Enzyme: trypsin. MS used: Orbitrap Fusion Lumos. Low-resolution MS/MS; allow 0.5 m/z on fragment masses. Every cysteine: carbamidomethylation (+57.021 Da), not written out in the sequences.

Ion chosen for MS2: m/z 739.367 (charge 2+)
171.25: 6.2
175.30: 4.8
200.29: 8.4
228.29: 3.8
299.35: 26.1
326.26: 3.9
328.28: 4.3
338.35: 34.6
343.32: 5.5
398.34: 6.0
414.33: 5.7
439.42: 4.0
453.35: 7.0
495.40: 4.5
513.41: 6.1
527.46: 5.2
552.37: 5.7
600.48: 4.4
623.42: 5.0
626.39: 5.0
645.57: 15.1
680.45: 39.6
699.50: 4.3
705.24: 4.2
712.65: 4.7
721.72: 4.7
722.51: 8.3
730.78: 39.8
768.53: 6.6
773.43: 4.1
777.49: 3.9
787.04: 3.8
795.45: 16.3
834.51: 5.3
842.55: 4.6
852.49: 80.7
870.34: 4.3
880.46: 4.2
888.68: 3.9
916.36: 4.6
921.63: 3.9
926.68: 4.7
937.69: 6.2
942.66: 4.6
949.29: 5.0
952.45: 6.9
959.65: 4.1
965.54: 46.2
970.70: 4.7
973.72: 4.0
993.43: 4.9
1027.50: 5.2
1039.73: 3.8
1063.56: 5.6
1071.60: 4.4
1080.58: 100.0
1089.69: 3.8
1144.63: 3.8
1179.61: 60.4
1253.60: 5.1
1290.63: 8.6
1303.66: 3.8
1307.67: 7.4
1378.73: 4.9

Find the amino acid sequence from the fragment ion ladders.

Taking the precursor at m/z 739.367 with its charge of 2+, we get a neutral mass of 1476.719 Da.

With water plus a proton (19.018) as the starting point, the y ladder from the C-terminus reads:
y1 175.30: +156.28 = R
y2 338.35: +163.05 = Y
y3 453.35: +115.00 = D
y4 552.37: +99.02 = V
y5 623.42: +71.05 = A
y6 680.45: +57.03 = G
y7 795.45: +115.00 = D
y8 852.49: +57.04 = G
y9 965.54: +113.05 = L/I
y10 1080.58: +115.04 = D
y11 1179.61: +99.03 = V
y12 1307.67: +128.06 = K/Q
y13 1378.73: +71.06 = A
What is left from the last y ion to MH+: 99.00 = V

b-ion series, N-terminus onward, starting at 1.007 (a proton):
b2 171.25: +170.24 = a gap (could be A + V, or G + L/I, in either order)
b3 299.35: +128.10 = K/Q
b4 398.34: +98.99 = V
b5 513.41: +115.07 = D
b6 626.39: +112.98 = L/I
b? 926.68: +300.29 = a gap (could be H + Y, or N + W, in either order)
b? 1303.66: +376.98 = a stretch that the mass alone does not identify
Delta mass, final b ion to full peptide (MH+ minus water): 156.06 = R

Peptide match VAQVDLGDGAVDYR; calc. mass 1476.721 Da. Telling L from I or K from Q takes more than these masses.

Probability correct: 0.99
Ion assignments: 175.30 y1 +R, 338.35 y2 +Y, 453.35 y3 +D, 552.37 y4 +V, 623.42 y5 +A, 680.45 y6 +G, 795.45 y7 +D, 852.49 y8 +G, 965.54 y9 +L, 1080.58 y10 +D, 1179.61 y11 +V, 1307.67 y12 +Q, 1378.73 y13 +A, 171.25 b2 +VA, 299.35 b3 +Q, 398.34 b4 +V, 513.41 b5 +D, 626.39 b6 +L, 926.68 b10, 1303.66 b13 +VDY, 777.49 y7-H2O, 834.51 y8-H2O, 1063.56 y10-NH3, 1290.63 y12-NH3, 645.57 y12-H2O++, 495.40 b5-H2O, 730.78 p-H2O++